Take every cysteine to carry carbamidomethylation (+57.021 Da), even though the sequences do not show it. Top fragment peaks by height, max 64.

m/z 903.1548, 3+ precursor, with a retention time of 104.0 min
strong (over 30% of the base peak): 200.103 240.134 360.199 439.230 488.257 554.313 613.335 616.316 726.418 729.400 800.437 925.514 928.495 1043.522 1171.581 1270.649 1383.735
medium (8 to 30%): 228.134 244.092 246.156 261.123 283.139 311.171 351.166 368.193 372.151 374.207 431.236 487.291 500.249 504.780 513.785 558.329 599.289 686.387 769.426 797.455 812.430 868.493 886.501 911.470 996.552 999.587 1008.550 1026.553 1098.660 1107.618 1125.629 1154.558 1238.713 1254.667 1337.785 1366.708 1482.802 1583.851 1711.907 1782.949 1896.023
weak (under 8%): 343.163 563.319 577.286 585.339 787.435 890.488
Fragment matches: y2 at 246.156; y3 at 360.199; y4 at 431.236; y5 at 488.257; y6 at 616.316; y7 at 729.400; y8 at 800.437; y9 at 928.495; y10 at 1043.522; y11 at 1171.581; y12 at 1270.649; y13 at 1383.735; y14 at 1482.802; y15 at 1583.851; y16 at 1711.907; y17 at 1782.949; y18 at 1896.023; b2 at 200.103; b4 at 368.193; b5 at 439.230; b8 at 812.430; b9 at 925.514; b10 at 996.552; y6-NH3 at 599.289; y9-NH3 at 911.470; y11-NH3 at 1154.558; y11-H2O²⁺ at 577.286; y13-NH3 at 1366.708; b4-NH3 at 351.166; int(VQ) at 228.134; int(PAA) at 240.134; int(QD) at 244.092; int(PY) at 261.123; int(VQD) at 343.163; int(QDQ) at 372.151; int(PYL) at 374.207; int(PYLL) at 487.291; int(PAAPY) at 500.249; int(PYLLA) at 558.329; int(PAAPYL) at 613.335; int(PYLLAQ) at 686.387
Possible peptides:
1. AQPAAPYLLAQTVIVQDQALQGANAR	99%
Mods: none
Formula: C119H195N35O37
Monoisotopic mass: 2706.4453 Da
Cleavages seen: 20 of 25
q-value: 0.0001

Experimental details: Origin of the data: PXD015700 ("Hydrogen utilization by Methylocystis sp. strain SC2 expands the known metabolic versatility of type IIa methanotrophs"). Sample origin: Methylocystis hydrogenophila. Experimental condition: strain: SC2; material: cells. The sample was digested using trypsin. Measurements were performed with Q Exactive as the instrument.